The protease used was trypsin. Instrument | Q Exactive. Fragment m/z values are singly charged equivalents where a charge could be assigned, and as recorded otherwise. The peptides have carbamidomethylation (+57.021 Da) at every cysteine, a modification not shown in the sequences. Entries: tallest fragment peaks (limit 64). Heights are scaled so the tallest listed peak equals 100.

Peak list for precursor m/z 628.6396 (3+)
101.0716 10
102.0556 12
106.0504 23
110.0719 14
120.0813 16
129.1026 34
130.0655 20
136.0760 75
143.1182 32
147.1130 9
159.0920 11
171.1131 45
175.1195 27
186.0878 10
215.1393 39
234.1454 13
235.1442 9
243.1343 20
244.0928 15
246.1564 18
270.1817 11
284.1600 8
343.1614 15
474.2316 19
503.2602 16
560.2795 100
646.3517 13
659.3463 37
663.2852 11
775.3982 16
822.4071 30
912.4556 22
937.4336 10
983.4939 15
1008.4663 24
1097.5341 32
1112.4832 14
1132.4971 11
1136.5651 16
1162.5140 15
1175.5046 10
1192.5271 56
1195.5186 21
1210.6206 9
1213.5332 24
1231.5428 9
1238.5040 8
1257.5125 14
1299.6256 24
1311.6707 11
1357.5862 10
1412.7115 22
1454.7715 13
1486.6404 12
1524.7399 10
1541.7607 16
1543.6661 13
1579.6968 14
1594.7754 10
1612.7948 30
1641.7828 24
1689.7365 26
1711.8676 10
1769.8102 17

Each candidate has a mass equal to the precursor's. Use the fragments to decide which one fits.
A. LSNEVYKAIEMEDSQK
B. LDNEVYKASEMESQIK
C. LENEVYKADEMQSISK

Which one? C, LENEVYKADEMQSISK. In terms of matched b and y ions, the counts are 1 for A, 4 for B and 9 for C.

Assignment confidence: very high
Assignments:
ion	m/z
y1 +K	147.1130
y2 +S	234.1454
y7	822.4071
y8 +D	937.4336
y9 +A	1008.4663
y10 +K	1136.5651
y11 +Y	1299.6256
y14 +NEV	1641.7828
b2 +LE	243.1343
y1-H2O	129.1026
a2	215.1393
int. NEV	343.1614
immonium Q	101.0716
immonium E	102.0556
immonium Y	136.0760